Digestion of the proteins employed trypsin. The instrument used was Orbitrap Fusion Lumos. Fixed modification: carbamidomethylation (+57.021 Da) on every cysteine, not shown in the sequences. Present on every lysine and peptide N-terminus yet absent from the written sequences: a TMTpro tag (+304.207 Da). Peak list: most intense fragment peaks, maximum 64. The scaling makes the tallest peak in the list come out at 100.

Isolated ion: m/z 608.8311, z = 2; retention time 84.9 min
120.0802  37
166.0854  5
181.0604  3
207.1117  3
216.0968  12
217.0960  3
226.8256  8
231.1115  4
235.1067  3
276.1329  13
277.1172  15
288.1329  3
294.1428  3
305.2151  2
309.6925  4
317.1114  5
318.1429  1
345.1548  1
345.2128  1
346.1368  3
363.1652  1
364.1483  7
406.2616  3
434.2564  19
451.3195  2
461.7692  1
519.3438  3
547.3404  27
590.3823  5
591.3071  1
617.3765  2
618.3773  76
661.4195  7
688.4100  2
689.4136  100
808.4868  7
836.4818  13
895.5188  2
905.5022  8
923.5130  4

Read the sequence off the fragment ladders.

Precursor m/z 608.8311 at 2+ works out to 1215.648 Da neutral mass.

From the N-terminus, the b series, with one proton (1.007) as its origin:
b1 434.2564: +433.2491 = E with the terminal +304.21
b2 547.3404: +113.0840 = L/I
b3 618.3773: +71.0369 = A
b4 689.4136: +71.0363 = A
b5 836.4818: +147.0682 = F
b6 923.5130: +87.0312 = S
Taking water and the last b ion from MH+ leaves 275.13 = tentatively F + Q, order unknown

So far the sequence reads ELAAFS[gap 275.13], with masses in place of the unread parts. Any L could be I.

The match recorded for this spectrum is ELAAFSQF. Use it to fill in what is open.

Gap 275.13 -> QF (275.127)
Total: 1215.646 Da calculated, 1215.648 Da from the precursor.

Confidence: confident
Annotation: F immonium at 120.0802; y1 at 166.0854; internal FS-CO at 207.1117; internal SQ at 216.0968; internal FS-H2O at 217.0960; internal FS at 235.1067; y2-H2O at 276.1329; y2-NH3 at 277.1172; y2 at 294.1428; intact tag at 305.2151; y3-H2O at 363.1652; y3-NH3 at 364.1483; a1 at 406.2616; b1 at 434.2564; a2 at 519.3438; b2 at 547.3404; a3 at 590.3823; b3 at 618.3773; a4 at 661.4195; b4 at 689.4136; a5 at 808.4868; b5 at 836.4818; a6 at 895.5188; b6-H2O at 905.5022; b6 at 923.5130